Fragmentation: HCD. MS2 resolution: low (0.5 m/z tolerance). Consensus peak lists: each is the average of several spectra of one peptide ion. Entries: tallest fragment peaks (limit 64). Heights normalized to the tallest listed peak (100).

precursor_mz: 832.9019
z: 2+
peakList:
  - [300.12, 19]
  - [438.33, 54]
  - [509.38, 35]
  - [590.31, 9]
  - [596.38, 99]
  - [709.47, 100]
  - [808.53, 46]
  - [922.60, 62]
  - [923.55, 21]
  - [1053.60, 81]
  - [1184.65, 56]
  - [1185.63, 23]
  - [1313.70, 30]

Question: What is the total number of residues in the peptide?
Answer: 15 residues in total.

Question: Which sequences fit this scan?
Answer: YSTEMMNVISAGL[Label:13C(6)]DK (99%)

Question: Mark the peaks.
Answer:
y4: 438.33
y5: 509.38
y6: 596.38
y7: 709.47
y8: 808.53
y9: 922.60
y9 iso1: 923.55
y10: 1053.60
y11: 1184.65
y11 iso1: 1185.63
y12: 1313.70

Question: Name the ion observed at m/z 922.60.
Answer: For m/z 922.60, the assignment is y9: the last 9 residues (NVISAGLDK), charge 1+.

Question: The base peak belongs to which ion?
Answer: The peak at m/z 709.47 is assigned to y7, which represents the last 7 residues (ISAGLDK), charge 1+.